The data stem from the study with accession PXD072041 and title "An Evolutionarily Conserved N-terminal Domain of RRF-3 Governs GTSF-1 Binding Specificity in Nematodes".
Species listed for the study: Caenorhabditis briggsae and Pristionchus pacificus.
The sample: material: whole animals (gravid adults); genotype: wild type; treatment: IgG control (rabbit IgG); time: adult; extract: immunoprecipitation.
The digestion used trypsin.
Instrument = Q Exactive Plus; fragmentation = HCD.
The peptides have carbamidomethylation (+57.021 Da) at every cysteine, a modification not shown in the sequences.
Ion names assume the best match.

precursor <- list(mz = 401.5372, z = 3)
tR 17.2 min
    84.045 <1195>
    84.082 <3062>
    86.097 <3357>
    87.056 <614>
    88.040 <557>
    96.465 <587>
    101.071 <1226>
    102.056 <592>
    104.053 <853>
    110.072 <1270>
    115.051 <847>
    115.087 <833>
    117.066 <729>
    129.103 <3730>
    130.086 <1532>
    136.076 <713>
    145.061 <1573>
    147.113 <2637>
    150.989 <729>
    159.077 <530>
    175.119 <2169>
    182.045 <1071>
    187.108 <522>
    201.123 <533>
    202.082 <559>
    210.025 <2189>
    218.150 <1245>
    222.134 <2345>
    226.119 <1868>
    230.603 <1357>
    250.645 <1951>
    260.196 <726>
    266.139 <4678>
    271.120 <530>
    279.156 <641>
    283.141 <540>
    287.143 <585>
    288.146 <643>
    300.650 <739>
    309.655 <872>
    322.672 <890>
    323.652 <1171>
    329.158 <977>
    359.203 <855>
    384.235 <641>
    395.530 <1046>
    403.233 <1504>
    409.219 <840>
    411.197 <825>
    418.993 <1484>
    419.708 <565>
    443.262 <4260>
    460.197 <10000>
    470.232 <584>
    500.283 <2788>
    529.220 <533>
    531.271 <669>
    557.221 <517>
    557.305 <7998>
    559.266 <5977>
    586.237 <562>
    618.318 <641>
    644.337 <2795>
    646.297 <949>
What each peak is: 84.045 is Imm-Q-NH3, 84.082 is Imm-K-NH3, 87.056 is GG-CO internal, 88.040 is Imm-D, 101.071 is Imm-Q, 104.053 is Imm-M, 115.051 is GG internal, 117.066 is SG-CO internal, 129.103 is y1-H2O, 130.086 is y1-NH3, 145.061 is SG internal, 147.113 is y1, 187.108 is VS internal, 201.123 is y2-NH3, 202.082 is SGG internal, 218.150 is y2, 222.134 is y4^2+, 226.119 is PQ internal, 230.603 is b4^2+, 250.645 is y5^2+, 271.120 is b2-NH3, 279.156 is y6^2+, 283.141 is GPQ internal, 288.146 is b2, 322.672 is y7^2+, 323.652 is b6^2+, 329.158 is RGD internal, 395.530 is precursor-H2O^3+, 443.262 is y4, 460.197 is b4, 500.283 is y5, 531.271 is a5, 557.305 is y6, 559.266 is b5, 644.337 is y7, 646.297 is b6
Putative peptide: MRGDVSGGPQAK, very strong, 99%
Calculated monoisotopic mass: 1201.5874 Da
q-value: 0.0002
Taxon: Pristionchus pacificus